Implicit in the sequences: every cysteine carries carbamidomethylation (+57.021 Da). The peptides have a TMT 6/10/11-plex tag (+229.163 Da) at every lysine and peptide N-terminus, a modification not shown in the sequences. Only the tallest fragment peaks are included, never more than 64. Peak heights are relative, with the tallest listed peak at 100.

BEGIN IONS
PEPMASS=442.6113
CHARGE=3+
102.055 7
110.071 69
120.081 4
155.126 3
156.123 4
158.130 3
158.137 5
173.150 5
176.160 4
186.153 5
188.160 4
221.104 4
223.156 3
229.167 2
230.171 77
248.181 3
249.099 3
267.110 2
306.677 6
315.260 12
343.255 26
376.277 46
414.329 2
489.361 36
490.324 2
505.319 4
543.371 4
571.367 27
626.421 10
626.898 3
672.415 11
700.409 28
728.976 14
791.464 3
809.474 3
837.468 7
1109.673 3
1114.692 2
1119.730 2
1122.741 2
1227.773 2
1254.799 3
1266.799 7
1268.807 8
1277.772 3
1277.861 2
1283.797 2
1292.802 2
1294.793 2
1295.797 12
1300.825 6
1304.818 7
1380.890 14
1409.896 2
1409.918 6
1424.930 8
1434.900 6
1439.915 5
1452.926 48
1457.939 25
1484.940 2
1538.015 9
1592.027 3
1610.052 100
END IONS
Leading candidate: LVEEHLK (confidence 98%)
Modifications: only the fixed ones; Formula: C55[13C]8H106N12[15N]2O16; Calculated monoisotopic mass: 1324.8120 Da; Error: +0.0 ppm; Cleavages seen: 5 of 6; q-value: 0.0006; Taxon: Homo sapiens
Annotated peaks: 102.055 is Imm-E; 110.071 is Imm-H; 230.171 is whole tag; 315.260 is a1; 343.255 is b1; 376.277 is y1; 414.329 is a2; 489.361 is y2; 543.371 is a3; 571.367 is b3; 626.421 is y3; 672.415 is a4; 700.409 is b4; 809.474 is a5; 837.468 is b5

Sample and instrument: Derived from Homo sapiens. Sample details: strain: iPSC line with NKX2-1 GFP and SFTPC tdTomato reporters; material: iPSC-derived alveolar epithelial type 2 cells; genotype: doxycycline-inducible KRAS G12D in AAVS1; extract: whole proteome; tmt mix: doxycycline vs vehicle. The digest was prepared with trypsin. MS used: Q Exactive HF-X. Processing: isotope clusters collapsed and converted to charge 1; other peaks left as measured.